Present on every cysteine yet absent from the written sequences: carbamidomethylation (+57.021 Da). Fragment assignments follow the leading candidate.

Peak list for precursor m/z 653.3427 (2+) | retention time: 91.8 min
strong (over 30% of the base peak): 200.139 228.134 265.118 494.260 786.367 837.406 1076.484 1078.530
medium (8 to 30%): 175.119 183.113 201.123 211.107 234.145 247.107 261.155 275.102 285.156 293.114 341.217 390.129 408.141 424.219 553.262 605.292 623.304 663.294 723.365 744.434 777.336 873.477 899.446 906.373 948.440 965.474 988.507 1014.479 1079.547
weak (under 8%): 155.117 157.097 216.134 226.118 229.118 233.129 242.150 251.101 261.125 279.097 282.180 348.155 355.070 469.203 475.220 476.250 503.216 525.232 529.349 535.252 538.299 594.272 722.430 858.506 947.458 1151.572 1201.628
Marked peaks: 261.155 (y2+), 424.219 (y3+), 553.262 (y4+), 723.365 (y6+), 837.406 (y7+), 965.474 (y8+), 228.134 (b2+), 341.217 (b3+), 535.252 (y4-H2O+), 947.458 (y8-H2O+), 948.440 (y8-NH3+), 211.107 (b2-NH3+), 200.139 (a2+), 285.156 (int(NAV))
Rank 1: NLLQNAVEYNK, probability 0.99
Modified residues: none
Elemental formula: C57H92N16O19
Precursor error: -1.2 ppm
Matched intensity: 35%
Backbone bonds with an ion: 7 of 10
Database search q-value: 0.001
From protein: histidine kinase (hksP2, O66656)
Protein's organism: Aquifex aeolicus
Precursor neutral mass: 1304.671 Da
Likely also present: EYDLYEPYSK (2+, m/z 653.80): 234.145 (y2+), 293.114 (b2+), 408.141 (b3+), 494.260 (y4+), 623.304 (y5+), 786.367 (y6+), 899.446 (y7+), 1014.479 (y8+)

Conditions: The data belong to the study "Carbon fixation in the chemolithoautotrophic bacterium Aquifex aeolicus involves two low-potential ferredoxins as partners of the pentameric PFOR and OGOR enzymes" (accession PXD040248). Organism(s): Aquifex aeolicus. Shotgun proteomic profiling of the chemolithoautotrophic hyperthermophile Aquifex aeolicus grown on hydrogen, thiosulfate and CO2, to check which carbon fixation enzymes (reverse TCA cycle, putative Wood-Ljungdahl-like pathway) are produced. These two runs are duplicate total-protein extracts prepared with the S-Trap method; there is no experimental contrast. The digest was prepared with trypsin. Fragmentation: HCD; instrument: Q Exactive.